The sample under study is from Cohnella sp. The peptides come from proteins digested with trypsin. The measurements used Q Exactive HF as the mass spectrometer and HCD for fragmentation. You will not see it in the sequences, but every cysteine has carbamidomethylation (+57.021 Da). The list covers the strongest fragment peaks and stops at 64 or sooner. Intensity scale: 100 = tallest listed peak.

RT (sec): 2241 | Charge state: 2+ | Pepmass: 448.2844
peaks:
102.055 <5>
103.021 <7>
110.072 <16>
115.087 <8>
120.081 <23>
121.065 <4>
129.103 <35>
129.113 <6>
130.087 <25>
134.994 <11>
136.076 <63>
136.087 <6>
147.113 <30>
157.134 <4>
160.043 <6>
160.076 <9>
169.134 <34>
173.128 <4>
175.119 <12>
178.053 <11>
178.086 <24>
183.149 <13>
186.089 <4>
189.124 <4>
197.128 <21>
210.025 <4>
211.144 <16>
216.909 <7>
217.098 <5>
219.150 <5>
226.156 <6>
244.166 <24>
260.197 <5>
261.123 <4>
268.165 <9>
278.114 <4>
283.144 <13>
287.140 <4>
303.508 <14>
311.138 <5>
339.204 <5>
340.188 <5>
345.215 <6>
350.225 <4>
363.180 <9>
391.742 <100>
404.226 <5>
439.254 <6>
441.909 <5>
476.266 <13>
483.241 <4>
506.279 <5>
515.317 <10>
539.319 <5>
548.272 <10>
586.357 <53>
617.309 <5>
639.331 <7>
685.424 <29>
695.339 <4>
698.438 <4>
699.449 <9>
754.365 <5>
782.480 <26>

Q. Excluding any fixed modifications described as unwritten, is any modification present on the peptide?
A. No.

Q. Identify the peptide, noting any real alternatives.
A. IPVAAVTPK
Estimated confidence: near certain
Alternative assignments: n/a

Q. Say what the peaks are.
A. y1 (147.113), y2 (244.166), y3 (345.215), y5 (515.317), y6 (586.357), y7 (685.424), y8 (782.480), y8 2+ (391.742), b2 (211.144), y1-H2O (129.103), y1-NH3 (130.087), y2-H2O (226.156), a2 (183.149), internal PVA (268.165), internal PVAA (339.204), internal PVAAVT (539.319)

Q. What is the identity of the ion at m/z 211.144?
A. The peak at m/z 211.144 comes from b2, that is, the first 2 residues (IP), charge 1+.

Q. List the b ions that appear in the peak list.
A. b2.

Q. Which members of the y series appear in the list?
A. y1, y2, y3, y5, y6, y7 and y8.

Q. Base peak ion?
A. m/z: 391.742 | Ion: y8 2+ | Description: the last 8 residues (PVAAVTPK), charge 2+